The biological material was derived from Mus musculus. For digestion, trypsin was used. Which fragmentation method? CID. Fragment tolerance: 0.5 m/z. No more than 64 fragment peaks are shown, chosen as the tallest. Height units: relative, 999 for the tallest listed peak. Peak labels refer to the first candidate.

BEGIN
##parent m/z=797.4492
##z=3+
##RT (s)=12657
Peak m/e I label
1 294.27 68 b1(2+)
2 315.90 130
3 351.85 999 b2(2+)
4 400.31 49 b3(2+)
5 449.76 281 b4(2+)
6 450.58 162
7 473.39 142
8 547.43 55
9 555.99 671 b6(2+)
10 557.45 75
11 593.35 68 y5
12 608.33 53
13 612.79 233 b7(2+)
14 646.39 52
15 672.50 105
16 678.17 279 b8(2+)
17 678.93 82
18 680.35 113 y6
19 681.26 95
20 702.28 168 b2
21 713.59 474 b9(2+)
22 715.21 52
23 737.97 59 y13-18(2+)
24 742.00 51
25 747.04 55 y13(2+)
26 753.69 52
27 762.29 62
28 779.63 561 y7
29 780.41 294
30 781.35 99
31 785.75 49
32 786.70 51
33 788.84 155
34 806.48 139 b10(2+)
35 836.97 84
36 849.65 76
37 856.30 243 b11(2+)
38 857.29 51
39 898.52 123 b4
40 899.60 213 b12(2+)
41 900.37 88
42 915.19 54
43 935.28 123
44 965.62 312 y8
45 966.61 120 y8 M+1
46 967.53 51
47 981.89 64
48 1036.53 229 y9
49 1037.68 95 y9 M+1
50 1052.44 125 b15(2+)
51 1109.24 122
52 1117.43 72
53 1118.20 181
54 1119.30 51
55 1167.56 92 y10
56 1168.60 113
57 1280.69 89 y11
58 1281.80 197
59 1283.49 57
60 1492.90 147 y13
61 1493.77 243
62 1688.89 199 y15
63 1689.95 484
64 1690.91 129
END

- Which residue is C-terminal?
  R, that is, arginine.

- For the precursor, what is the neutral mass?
  It is 2389.326 Da, since (m/z − 1.00728) × 3 gives that value.

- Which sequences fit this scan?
  (+229.16)-K(+229.16)DPVPDLMAWVSSFAIR
Confidence in the match: 99%
Next best: nothing close

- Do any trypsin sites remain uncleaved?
  1, C-terminal to K1.

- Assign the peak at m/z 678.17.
  You are looking at b8(2+) at m/z 678.17, which corresponds to the first 8 residues (KDPVPDLM), charge 2+.